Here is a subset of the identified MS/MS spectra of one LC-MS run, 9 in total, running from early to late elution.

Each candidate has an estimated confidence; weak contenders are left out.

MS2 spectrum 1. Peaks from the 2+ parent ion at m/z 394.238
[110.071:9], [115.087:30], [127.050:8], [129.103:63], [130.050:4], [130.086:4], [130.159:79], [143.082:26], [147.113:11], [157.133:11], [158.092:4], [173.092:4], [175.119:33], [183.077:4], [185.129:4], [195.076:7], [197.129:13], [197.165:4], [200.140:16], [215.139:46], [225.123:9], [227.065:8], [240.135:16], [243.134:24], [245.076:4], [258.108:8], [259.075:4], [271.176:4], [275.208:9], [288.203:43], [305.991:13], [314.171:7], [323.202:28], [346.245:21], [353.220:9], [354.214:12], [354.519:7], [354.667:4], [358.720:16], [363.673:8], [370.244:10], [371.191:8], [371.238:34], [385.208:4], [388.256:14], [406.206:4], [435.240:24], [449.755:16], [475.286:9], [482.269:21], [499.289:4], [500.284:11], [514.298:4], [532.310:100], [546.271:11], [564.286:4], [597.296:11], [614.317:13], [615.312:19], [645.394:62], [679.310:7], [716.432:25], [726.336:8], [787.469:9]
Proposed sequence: AALGEAKK (99%)
Backbone bonds with an ion: 7 of 7
Protein's organism: Homo sapiens
Order not fixed by the main ion series: none
Ions assigned: 115.087 -> a2 | 129.103 -> y1-H2O | 130.086 -> y1-NH3 | 143.082 -> b2 | 147.113 -> y1 | 258.108 -> int(GEA) | 275.208 -> y2 | 323.202 -> y6²⁺ | 346.245 -> y3 | 358.720 -> y7²⁺ | 371.191 -> int(ALGE) | 475.286 -> y4 | 514.298 -> y5-H2O | 532.310 -> y5 | 645.394 -> y6 | 716.432 -> y7 | 787.469 -> prec

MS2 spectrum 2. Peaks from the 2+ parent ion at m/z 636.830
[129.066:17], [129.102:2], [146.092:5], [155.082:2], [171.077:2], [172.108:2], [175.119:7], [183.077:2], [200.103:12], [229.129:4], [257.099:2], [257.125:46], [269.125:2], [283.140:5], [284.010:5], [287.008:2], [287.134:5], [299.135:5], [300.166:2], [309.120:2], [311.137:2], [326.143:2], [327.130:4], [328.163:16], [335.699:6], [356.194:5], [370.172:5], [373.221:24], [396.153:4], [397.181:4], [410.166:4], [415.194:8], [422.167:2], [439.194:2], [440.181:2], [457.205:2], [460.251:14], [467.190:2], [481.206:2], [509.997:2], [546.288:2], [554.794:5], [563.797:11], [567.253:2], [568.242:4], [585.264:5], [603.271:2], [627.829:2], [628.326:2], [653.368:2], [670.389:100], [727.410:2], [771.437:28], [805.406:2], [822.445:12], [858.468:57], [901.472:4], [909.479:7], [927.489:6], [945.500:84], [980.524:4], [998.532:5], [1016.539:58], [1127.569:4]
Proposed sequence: GAQASSTPLSPTR (99%)
Backbone bonds with an ion: 9 of 12
Protein's organism: Homo sapiens
Order not fixed by the main ion series: G1-A2, P8-L9, P11-T12
Ions assigned: 129.066 -> b2 | 172.108 -> int(AQ-CO) | 175.119 -> y1 | 200.103 -> int(AQ) | 229.129 -> a3 | 257.125 -> b3 | 269.125 -> int(QAS-H2O) | 287.134 -> int(QAS) | 300.166 -> a4 | 311.137 -> b4-NH3 | 328.163 -> b4 | 335.699 -> y6²⁺ | 356.194 -> y3-NH3 | 373.221 -> y3 | 397.181 -> b5-H2O | 415.194 -> b5 | 460.251 -> y4 | 563.797 -> y11-H2O²⁺ | 585.264 -> b7-H2O | 603.271 -> b7 | 627.829 -> prec-H2O²⁺ | 628.326 -> prec-H2O²⁺ isotope | 653.368 -> y6-NH3 | 670.389 -> y6 | 771.437 -> y7 | 858.468 -> y8 | 927.489 -> y9-H2O | 945.500 -> y9 | 998.532 -> y10-H2O | 1016.539 -> y10 | 1127.569 -> y11-NH3

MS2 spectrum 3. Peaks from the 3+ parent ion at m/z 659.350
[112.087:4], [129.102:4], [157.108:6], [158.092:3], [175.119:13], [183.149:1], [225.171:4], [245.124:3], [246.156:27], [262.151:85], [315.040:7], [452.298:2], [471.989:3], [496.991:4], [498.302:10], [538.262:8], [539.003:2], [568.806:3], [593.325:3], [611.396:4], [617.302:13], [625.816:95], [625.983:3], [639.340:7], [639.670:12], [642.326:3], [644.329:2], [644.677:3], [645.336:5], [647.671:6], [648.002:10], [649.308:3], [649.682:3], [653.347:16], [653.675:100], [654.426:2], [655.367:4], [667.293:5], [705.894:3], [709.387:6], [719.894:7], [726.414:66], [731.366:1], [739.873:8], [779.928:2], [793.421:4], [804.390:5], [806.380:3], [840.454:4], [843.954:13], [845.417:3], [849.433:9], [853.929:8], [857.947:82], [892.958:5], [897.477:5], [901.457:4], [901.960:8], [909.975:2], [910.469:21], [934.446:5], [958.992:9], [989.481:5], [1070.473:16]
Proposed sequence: RLVEIDNGKQREFESR (99%)
Backbone bonds with an ion: 13 of 15
Protein's organism: Homo sapiens
Order not fixed by the main ion series: K9-R11
Ions assigned: 112.087 -> Imm-R-NH3 | 157.108 -> y1-H2O | 158.092 -> y1-NH3 | 175.119 -> y1 | 245.124 -> y2-NH3 | 262.151 -> y2 | 498.302 -> b4 | 538.262 -> y4 | 568.806 -> b10-NH3²⁺ | 611.396 -> b5 | 617.302 -> y10-NH3²⁺ | 625.816 -> y10²⁺ | 653.347 -> prec-H2O³⁺ | 653.675 -> prec-NH3³⁺ | 655.367 -> b11²⁺ | 709.387 -> b6-NH3 | 719.894 -> b12²⁺ | 726.414 -> b6 | 731.366 -> y12-NH3²⁺ | 739.873 -> y12²⁺ | 793.421 -> b13²⁺ | 804.390 -> y13²⁺ | 806.380 -> y6-NH3 | 840.454 -> b7 | 845.417 -> y14-NH3²⁺ | 849.433 -> b14-NH3²⁺ | 853.929 -> y14²⁺ | 857.947 -> b14²⁺ | 892.958 -> b15-NH3²⁺ | 897.477 -> b8 | 901.457 -> b15²⁺ | 901.960 -> y15-NH3²⁺ | 910.469 -> y15²⁺ | 934.446 -> y7-NH3

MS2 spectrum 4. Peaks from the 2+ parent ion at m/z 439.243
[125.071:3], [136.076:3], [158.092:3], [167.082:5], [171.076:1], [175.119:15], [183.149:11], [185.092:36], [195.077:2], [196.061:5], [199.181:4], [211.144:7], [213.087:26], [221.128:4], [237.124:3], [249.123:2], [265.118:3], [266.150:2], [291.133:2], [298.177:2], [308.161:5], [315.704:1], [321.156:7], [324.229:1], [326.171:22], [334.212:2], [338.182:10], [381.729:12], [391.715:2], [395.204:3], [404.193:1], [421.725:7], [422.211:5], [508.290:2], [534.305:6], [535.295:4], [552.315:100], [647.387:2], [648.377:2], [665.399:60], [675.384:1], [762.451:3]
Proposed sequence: DPLLTYR (99%)
Backbone bonds with an ion: 5 of 6
Order not fixed by the main ion series: L4-T5
Ions assigned: 136.076 -> Imm-Y | 158.092 -> y1-NH3 | 175.119 -> y1 | 183.149 -> int(PL-CO) | 185.092 -> a2 | 195.077 -> b2-H2O | 211.144 -> int(PL) | 213.087 -> b2 | 237.124 -> int(TY-CO) | 265.118 -> int(TY) | 298.177 -> a3 | 308.161 -> b3-H2O | 321.156 -> y2-NH3 | 324.229 -> int(PLL) | 326.171 -> b3 | 338.182 -> y2 | 381.729 -> y6²⁺ | 534.305 -> y4-H2O | 552.315 -> y4 | 647.387 -> y5-H2O | 648.377 -> y5-NH3 | 665.399 -> y5 | 762.451 -> y6

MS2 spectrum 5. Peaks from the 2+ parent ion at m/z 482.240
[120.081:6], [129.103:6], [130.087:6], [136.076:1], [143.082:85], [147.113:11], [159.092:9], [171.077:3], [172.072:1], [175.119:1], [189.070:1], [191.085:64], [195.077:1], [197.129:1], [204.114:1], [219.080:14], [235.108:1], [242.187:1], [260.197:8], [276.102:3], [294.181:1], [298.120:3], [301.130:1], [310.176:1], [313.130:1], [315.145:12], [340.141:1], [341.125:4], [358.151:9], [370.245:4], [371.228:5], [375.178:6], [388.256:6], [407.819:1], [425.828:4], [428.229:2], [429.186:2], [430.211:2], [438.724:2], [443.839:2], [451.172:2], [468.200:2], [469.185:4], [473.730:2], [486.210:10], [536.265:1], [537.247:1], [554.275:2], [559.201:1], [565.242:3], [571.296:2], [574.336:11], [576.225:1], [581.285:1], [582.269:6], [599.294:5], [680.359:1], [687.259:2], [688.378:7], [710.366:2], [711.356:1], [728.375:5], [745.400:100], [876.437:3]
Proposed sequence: SMGNWQIK (99%)
Backbone bonds with an ion: 7 of 7
Protein's organism: Homo sapiens
Order not fixed by the main ion series: none
Ions assigned: 129.103 -> y1-H2O | 130.087 -> y1-NH3 | 147.113 -> y1 | 159.092 -> Imm-W | 172.072 -> int(GN) | 189.070 -> int(MG) | 191.085 -> a2 | 219.080 -> b2 | 242.187 -> y2-H2O | 260.197 -> y2 | 276.102 -> b3 | 301.130 -> int(NW) | 315.145 -> int(WQ) | 358.151 -> int(GNW) | 370.245 -> y3-H2O | 371.228 -> y3-NH3 | 388.256 -> y3 | 428.229 -> int(WQI) | 429.186 -> int(NWQ) | 430.211 -> y7-NH3²⁺ | 438.724 -> y7²⁺ | 473.730 -> prec-NH3²⁺ | 486.210 -> int(GNWQ) | 559.201 -> b5-NH3 | 574.336 -> y4 | 576.225 -> b5 | 687.259 -> b6-NH3 | 688.378 -> y5 | 728.375 -> y6-NH3 | 745.400 -> y6 | 876.437 -> y7

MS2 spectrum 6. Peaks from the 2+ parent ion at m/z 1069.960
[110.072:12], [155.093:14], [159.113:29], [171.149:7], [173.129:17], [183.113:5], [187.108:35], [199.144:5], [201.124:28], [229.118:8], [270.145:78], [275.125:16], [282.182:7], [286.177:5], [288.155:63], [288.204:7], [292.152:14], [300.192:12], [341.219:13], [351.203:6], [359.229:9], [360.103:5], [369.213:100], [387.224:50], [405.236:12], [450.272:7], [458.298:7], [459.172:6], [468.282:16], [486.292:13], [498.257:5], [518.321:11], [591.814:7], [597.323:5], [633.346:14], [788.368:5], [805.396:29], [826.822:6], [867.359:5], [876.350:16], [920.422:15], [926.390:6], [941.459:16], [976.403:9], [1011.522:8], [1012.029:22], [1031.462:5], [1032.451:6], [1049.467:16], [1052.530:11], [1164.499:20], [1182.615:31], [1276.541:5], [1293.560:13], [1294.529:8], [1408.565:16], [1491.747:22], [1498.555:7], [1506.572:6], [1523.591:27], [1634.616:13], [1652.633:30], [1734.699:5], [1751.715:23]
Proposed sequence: SVTVVEDDEDEDGDDLLHH (90%)
Backbone bonds with an ion: 5 of 18
Protein's organism: Homo sapiens
Order not fixed by the main ion series: S1-V2, E6-D8, E9-H19
Ions assigned: 110.072 -> Imm-H | 159.113 -> a2 | 171.149 -> int(VV-CO) | 173.129 -> int(VT-CO) | 183.113 -> int(VT-H2O) | 187.108 -> b2 | 199.144 -> int(VV) | 201.124 -> int(VT) | 229.118 -> int(VE) | 270.145 -> b3-H2O | 275.125 -> y2-H2O | 282.182 -> int(VTV-H2O) | 288.155 -> b3 | 300.192 -> int(VTV) | 359.229 -> a4 | 360.103 -> int(EDD) | 369.213 -> b4-H2O | 387.224 -> b4 | 458.298 -> a5 | 459.172 -> int(VEDD) | 468.282 -> b5-H2O | 486.292 -> b5 | 597.323 -> b6-H2O | 788.368 -> y7-H2O | 1294.529 -> y11 | 1506.572 -> y13-H2O

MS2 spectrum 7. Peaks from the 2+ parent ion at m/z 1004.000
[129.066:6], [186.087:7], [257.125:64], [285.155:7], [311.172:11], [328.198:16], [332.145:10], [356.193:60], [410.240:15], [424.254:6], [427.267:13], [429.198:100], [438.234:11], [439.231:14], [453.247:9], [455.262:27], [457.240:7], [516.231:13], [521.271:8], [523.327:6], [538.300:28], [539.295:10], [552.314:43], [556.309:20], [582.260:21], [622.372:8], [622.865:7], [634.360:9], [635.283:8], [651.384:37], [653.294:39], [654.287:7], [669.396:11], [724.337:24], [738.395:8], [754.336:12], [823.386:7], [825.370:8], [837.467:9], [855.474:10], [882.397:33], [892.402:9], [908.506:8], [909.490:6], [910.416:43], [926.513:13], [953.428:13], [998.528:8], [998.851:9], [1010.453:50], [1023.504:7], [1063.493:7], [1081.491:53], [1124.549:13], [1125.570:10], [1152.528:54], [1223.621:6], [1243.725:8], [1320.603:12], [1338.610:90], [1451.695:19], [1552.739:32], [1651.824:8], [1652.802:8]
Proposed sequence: AGQVVTIWAAGAGATHSPPTD (99%)
Backbone bonds with an ion: 17 of 20
Protein's organism: Homo sapiens
Order not fixed by the main ion series: A1-G2, P19-D21
Ions assigned: 129.066 -> b2 | 186.087 -> int(GQ) | 257.125 -> b3 | 285.155 -> int(GQV) | 328.198 -> a4 | 332.145 -> y3 | 356.193 -> b4 | 427.267 -> a5 | 429.198 -> y4 | 438.234 -> b5-NH3 | 455.262 -> b5 | 516.231 -> y5 | 538.300 -> b6-H2O | 556.309 -> b6 | 635.283 -> y6-H2O | 651.384 -> b7-H2O | 653.294 -> y6 | 669.396 -> b7 | 754.336 -> y7 | 825.370 -> y8 | 837.467 -> b8-H2O | 855.474 -> b8 | 882.397 -> y9 | 908.506 -> b9-H2O | 909.490 -> b9-NH3 | 926.513 -> b9 | 953.428 -> y10 | 1010.453 -> y11 | 1081.491 -> y12 | 1152.528 -> y13 | 1320.603 -> y14-H2O | 1338.610 -> y14 | 1451.695 -> y15 | 1552.739 -> y16

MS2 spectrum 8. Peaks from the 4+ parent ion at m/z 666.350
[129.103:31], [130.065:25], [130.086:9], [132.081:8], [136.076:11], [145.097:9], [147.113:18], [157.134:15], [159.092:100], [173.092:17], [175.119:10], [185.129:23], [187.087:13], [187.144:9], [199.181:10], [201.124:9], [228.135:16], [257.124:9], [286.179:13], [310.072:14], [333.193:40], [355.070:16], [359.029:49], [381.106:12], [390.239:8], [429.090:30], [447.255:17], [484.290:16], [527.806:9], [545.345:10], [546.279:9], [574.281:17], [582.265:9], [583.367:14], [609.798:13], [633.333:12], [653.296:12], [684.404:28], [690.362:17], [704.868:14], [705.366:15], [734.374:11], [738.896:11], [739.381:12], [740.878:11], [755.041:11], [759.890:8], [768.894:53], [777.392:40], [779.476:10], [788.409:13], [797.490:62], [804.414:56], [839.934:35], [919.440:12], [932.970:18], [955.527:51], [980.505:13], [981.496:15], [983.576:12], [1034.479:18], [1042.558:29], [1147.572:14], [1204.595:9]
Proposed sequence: KAGQVVTIWAAGAGATHSPPTDLVWK as its M+1 isotope (90%)
Backbone bonds with an ion: 12 of 25
Protein's organism: Homo sapiens
Order not fixed by the main ion series: K1-V5, V6-T7, G12-A13, G14-H17, P19-D22, L23-V24
Ions assigned: 129.103 -> y1-H2O | 130.086 -> y1-NH3 | 145.097 -> int(AT-CO) | 147.113 -> y1 | 159.092 -> Imm-W | 173.092 -> int(AT) | 201.124 -> int(VT) | 228.135 -> int(QV) | 257.124 -> int(AGQ) | 333.193 -> y2 | 390.239 -> b8-H2O²⁺ | 484.290 -> b5 | 527.806 -> b10²⁺ | 545.345 -> y4 | 684.404 -> b7 | 704.868 -> y13²⁺ | 705.366 -> y13²⁺ isotope | 759.890 -> y15-H2O²⁺ | 768.894 -> y15²⁺ | 779.476 -> b8-H2O | 797.490 -> b8 | 804.414 -> y16²⁺ | 839.934 -> y17²⁺ | 932.970 -> y18²⁺ | 955.527 -> y8 | 980.505 -> y19-H2O²⁺ | 983.576 -> b9 | 1042.558 -> y9

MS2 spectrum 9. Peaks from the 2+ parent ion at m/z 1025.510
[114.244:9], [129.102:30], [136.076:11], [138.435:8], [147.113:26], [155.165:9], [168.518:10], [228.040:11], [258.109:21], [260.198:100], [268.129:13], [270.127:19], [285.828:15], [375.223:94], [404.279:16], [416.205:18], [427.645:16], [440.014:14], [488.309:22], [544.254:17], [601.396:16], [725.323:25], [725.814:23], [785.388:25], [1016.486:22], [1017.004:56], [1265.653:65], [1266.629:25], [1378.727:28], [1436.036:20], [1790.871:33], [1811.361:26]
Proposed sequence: RMQQQLDEYQELLDIK (90%)
Backbone bonds with an ion: 7 of 15
Protein's organism: Homo sapiens
Order not fixed by the main ion series: R1-Q3, L6-E11
Ions assigned: 129.102 -> y1-H2O | 136.076 -> Imm-Y | 147.113 -> y1 | 258.109 -> int(QE) | 260.198 -> y2 | 375.223 -> y3 | 416.205 -> b3 | 488.309 -> y4 | 601.396 -> y5 | 725.323 -> b11²⁺ | 1017.004 -> prec-NH3²⁺ | 1378.727 -> y11 | 1790.871 -> b14

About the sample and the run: The sample analysed here came from Homo sapiens. Fragment ions were generated by HCD.